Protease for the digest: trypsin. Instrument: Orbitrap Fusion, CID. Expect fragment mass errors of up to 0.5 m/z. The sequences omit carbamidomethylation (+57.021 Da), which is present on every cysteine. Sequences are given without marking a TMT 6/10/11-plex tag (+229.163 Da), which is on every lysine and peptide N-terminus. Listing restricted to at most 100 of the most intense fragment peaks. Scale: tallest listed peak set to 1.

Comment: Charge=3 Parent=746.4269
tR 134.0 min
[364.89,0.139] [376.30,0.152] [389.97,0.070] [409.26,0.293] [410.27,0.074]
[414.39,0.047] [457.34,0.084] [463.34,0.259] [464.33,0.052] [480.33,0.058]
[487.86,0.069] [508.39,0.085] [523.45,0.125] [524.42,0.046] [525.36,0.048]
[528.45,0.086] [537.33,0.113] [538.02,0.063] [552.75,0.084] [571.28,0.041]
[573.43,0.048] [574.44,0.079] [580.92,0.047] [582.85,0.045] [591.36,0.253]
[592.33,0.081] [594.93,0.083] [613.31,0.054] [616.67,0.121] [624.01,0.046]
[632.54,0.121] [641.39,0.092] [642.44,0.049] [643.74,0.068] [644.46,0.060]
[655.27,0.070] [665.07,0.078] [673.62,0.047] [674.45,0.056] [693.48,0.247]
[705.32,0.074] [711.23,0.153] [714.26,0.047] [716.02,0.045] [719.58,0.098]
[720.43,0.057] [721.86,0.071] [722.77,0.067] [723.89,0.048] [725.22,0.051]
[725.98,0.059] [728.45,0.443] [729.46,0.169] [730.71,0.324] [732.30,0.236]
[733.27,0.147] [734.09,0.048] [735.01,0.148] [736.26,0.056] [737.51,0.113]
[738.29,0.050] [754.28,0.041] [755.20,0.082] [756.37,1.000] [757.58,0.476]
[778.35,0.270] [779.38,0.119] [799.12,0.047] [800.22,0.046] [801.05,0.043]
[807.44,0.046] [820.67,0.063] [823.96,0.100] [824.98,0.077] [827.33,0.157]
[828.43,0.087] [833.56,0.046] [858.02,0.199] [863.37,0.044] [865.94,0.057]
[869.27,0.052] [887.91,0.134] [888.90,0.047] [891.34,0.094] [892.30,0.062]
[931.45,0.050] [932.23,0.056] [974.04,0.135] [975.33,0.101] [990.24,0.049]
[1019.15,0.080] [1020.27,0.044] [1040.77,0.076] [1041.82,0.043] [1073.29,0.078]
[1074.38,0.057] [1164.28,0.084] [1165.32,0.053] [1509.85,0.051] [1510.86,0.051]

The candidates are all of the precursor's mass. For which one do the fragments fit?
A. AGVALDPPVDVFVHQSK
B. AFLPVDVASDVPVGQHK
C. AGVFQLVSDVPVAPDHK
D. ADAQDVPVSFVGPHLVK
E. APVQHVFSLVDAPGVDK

AGVALDPPVDVFVHQSK, option A. Match counts for b and y ions: 23 for A, 4 for B, 6 for C, 7 for D and 5 for E.

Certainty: 0.99
Fragment assignments: 364.89 y4^2, 376.30 y1, 457.34 b3, 463.34 y2, 464.33 y2 iso1, 525.36 b9^2, 537.33 y7^2, 573.43 y3-H2O, 582.85 b10^2, 591.36 y3, 592.33 y3 iso1, 594.93 y8^2, 632.54 b11^2, 641.39 b5, 642.44 b5 iso1, 644.46 y9^2, 728.45 y4, 729.46 y4 iso1, 756.37 b6, 799.12 y12^2, 823.96 b14^2, 887.91 b15^2, 891.34 y14^2, 1509.85 b13, 1510.86 b13 iso1